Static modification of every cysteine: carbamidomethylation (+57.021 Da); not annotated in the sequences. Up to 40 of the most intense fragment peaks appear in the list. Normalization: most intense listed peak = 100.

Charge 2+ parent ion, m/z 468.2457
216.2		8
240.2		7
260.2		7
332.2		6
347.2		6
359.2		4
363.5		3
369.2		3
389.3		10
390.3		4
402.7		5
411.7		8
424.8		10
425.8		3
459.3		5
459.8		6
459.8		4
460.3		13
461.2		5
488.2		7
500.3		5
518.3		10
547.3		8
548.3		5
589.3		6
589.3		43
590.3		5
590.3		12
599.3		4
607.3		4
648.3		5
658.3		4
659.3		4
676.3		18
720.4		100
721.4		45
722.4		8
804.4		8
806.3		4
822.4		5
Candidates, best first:
1. SKMAEEKL: 99%
Mods: none; Formula: C39H70N10O14S; Precursor error: -2.7 ppm; Matched intensity: 70%; Bond coverage: 7 of 7; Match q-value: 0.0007; Order not shown by the fragments: none
What each peak is: {"b2": 216.2, "y2": 260.2, "b3": 347.2, "y3": 389.3, "y7^2+": 424.8, "p-H2O^2+": 459.3, "y4-H2O": 500.3, "y4": 518.3, "b5": 547.3, "y5": 589.3, "y5 M+1": 590.3, "a6": 648.3, "b6-H2O": 658.3, "b6": 676.3, "y6": 720.4, "y6 M+1": 721.4, "b7": 804.4}

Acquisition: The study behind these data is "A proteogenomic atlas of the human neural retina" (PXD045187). The sample was obtained from Homo sapiens. Sample details: material: neural retina; clinical group: healthy (no visual impairment). The proteins had been digested by chymotrypsin. Instrument for these spectra: timsTOF Pro 2. Fragment masses are of low resolution, good to about 0.5 m/z.